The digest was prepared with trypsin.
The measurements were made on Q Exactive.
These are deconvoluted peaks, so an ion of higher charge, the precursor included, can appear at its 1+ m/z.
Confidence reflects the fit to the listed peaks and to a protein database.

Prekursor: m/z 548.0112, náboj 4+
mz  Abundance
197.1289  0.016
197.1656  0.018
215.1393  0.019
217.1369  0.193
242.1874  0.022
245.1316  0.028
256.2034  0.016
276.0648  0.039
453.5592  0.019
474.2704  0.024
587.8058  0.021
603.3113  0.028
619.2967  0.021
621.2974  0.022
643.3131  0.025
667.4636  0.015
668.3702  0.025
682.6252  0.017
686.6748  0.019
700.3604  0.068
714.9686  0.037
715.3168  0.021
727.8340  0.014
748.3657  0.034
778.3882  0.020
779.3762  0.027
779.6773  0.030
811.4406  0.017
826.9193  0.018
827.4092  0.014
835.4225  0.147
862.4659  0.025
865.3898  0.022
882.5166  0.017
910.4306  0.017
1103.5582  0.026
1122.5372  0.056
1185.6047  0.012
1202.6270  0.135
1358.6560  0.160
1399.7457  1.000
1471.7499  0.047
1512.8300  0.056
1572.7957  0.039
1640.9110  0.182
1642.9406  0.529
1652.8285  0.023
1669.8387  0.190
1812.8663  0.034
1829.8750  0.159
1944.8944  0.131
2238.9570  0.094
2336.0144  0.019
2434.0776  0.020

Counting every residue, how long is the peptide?
19 residues long.

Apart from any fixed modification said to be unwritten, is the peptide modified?
Yes, specifically carbamidomethylation on C4.

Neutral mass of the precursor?
2188.016 Da, obtained as 4 × (m/z − 1.00728).

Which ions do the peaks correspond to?
474.2704 is y4, 603.3113 is y5, 700.3604 is y6, 1122.5372 is y10, 1358.6560 is y12, 453.5592 is y12+++, 1471.7499 is y13, 1572.7957 is y14, 1669.8387 is y15, 835.4225 is y15++, 1829.8750 is y16, 1944.8944 is y17, 686.6748 is y18+++, 245.1316 is b2, 778.3882 is y14-NH3++, 1652.8285 is y15-NH3, 826.9193 is y15-NH3++, 1812.8663 is y16-NH3, 217.1369 is a2

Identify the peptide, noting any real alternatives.
MIDC[Carbamidomethyl]PTIHVNGNHPEEVAR - 0.99

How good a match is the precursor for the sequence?
The computed m/z is 548.0111; the error is therefore +0.2 ppm.